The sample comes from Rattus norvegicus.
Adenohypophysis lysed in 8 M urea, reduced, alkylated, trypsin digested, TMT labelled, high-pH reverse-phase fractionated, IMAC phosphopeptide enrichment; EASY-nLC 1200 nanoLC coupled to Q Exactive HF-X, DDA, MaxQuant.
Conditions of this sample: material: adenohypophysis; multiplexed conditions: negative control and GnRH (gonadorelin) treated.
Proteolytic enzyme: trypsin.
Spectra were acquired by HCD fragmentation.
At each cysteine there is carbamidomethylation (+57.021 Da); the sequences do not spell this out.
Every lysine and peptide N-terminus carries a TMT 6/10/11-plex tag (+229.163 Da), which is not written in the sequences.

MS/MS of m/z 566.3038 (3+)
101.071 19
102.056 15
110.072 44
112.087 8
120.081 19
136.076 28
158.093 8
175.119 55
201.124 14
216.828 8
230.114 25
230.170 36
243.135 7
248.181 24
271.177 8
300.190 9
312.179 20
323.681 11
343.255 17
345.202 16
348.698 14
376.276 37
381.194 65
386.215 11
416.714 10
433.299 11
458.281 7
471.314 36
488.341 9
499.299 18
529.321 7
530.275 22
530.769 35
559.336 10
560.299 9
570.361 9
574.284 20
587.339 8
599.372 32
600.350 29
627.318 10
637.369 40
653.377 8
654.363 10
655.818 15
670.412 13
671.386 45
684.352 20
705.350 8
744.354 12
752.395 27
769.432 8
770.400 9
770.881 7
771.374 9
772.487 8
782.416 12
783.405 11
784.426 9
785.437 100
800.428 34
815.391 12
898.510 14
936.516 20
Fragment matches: 175.119 -> y_1, 637.369 -> y_5, 752.395 -> y_6, 936.516 -> y_8, 323.681 -> b_3++, 381.194 -> b_4++, 416.714 -> b_5++, 530.769 -> b_7++, 574.284 -> b_8++, 655.818 -> b_9++, 705.350 -> b_10++, 158.093 -> y_1-NH3, 271.177 -> y_2-NH3, 499.299 -> b_2-H2O, 744.354 -> b_4-NH3, 815.391 -> b_5-NH3, 560.299 -> p-H2O+++, 102.056 -> E immonium, 112.087 -> R-NH3 immonium, 136.076 -> Y immonium, 230.170 -> tag ion
Best hit: RMEDALDSYVIR
How sure: firm
Competing matches: none close
Chemical formula: C70[13C]4H122N19[15N]O23S
Monoisotopic mass: 1695.8817 Da
Precursor error: +4.6 ppm
Backbone bonds with an ion: 9 of 11
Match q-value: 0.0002
Observed mass: 1695.890 Da